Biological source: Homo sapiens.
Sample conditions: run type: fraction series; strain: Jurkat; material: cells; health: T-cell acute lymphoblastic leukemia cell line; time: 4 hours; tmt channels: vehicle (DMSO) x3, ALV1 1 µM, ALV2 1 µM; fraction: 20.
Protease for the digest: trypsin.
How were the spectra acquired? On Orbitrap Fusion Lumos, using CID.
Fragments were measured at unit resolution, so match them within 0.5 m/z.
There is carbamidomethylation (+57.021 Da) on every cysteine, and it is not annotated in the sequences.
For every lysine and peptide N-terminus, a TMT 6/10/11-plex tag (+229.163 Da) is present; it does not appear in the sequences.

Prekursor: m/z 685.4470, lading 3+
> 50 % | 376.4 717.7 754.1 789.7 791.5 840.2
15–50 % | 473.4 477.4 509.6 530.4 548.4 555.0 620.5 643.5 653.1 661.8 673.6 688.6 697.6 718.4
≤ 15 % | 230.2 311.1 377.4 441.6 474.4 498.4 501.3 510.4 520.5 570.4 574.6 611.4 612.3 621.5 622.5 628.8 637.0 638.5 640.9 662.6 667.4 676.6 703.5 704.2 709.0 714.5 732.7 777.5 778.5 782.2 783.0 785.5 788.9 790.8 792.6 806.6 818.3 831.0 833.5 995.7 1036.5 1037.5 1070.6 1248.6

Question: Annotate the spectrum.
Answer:
y1 +K	376.4
y2 +T	477.4
y3 +A	548.4
y6 +TAL	833.5
y7++ +L	473.4
b5	785.5
b7 +PI	995.7
b7++	498.4
b8++ +I	555.0
b9++ +L	611.4
b10++ +T	661.8
b11++ +A	697.6
b12++ +L	754.1
b13++ +A	789.7
b14++ +T	840.2
y4-H2O	643.5
y5-H2O	714.5
b10-H2O++	653.1
b11-H2O++	688.6
y8++ or y3-H2O	530.4
y1 isotope	377.4

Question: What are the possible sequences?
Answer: SLELLPIILTALATK [almost certain, 99%]